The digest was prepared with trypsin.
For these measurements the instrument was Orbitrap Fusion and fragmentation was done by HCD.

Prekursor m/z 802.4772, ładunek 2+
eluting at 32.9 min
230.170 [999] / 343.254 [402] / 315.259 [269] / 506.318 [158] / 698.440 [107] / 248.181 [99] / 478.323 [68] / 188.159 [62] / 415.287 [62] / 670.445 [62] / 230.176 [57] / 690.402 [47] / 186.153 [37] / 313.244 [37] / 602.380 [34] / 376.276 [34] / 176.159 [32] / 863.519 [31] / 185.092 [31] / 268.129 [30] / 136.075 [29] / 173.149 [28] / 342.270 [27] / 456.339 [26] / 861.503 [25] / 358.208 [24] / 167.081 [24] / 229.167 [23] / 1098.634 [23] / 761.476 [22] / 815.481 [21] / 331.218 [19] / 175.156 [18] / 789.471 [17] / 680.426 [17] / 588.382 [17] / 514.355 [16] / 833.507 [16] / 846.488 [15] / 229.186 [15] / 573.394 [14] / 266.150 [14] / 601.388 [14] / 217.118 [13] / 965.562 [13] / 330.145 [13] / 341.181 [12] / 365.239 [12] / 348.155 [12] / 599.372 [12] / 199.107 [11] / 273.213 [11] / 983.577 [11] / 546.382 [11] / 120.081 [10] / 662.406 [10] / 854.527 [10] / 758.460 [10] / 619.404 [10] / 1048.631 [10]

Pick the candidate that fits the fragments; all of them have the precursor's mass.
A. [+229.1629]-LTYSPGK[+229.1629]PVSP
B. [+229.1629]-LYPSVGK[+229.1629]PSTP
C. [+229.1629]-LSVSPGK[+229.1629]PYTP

Answer: B

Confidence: confident, 99%
Interpreted peaks: {"136.08": "imm Y", "199.11": "y(2)-H2O", "217.12": "y(2)", "230.17": "whole tag", "315.26": "a(1)", "330.15": "int YPS-H2O", "341.18": "int PSVG", "343.25": "b(1)", "348.16": "int YPS", "478.32": "a(2)", "506.32": "b(2)", "514.36": "int VGK[+229.1629]", "599.37": "int GK[+229.1629]PS", "601.39": "int SVGK[+229.1629]", "602.38": "b(7)^2", "662.41": "a(4)", "690.40": "b(4)", "698.44": "int PSVGK[+229.1629]", "758.46": "y(5)", "761.48": "a(5)", "789.47": "b(5)", "815.48": "y(6)", "846.49": "b(6)", "983.58": "y(8)-H2O", "1098.63": "y(9)"}